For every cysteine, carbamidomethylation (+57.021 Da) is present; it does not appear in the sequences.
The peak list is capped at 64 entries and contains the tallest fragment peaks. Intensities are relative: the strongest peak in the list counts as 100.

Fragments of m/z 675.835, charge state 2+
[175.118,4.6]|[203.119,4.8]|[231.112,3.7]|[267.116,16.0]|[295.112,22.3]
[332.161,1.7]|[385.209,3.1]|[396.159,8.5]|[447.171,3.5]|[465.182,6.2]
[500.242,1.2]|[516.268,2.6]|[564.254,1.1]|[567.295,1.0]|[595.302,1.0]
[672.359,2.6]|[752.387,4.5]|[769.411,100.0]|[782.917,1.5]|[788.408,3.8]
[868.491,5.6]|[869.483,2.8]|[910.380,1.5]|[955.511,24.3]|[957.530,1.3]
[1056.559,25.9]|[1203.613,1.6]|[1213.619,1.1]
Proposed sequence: M[Oxidation]FTSVPGVFGHR (prob. 99%)
Modifications: oxidation on M1
Formula: C61H91N17O16S
Theoretical neutral mass: 1349.6550 Da
Explained intensity: 89%
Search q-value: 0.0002
Neutral mass: 1349.655 Da
What each peak is:
[175.118,4.6] (y1+)|[203.119,4.8] (?)|[231.112,3.7] (b2-CH4SO+)|[267.116,16.0] (a2+)|[295.112,22.3] (b2+)
[332.161,1.7] (b3-CH4SO+)|[385.209,3.1] (y7++)|[396.159,8.5] (b3+)|[447.171,3.5] (?)|[465.182,6.2] (b4-H2O+)
[500.242,1.2] (?)|[516.268,2.6] (y4+)|[564.254,1.1] (b5-H2O+)|[567.295,1.0] (?)|[595.302,1.0] (internal-PGVFGH)
[672.359,2.6] (y6+)|[752.387,4.5] (y7-NH3+)|[769.411,100.0] (y7+)|[782.917,1.5] (?)|[788.408,3.8] (?)
[868.491,5.6] (?)|[869.483,2.8] (?)|[910.380,1.5] (?)|[955.511,24.3] (y9+)|[957.530,1.3] (?)
[1056.559,25.9] (y10+)|[1203.613,1.6] (?)|[1213.619,1.1] (?)

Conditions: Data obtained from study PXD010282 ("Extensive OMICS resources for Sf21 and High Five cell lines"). Organisms in this study: Spodoptera frugiperda and Trichoplusia ni. Recorded for this sample: strain: High Five; material: cells; extract: tryptic peptides, high pH reversed-phase prefractionated; method: MaxQuant Andromeda peak list, HCD FTMS. Digestion protease: trypsin. Charge deconvolution was applied to those fragments whose charge was readable.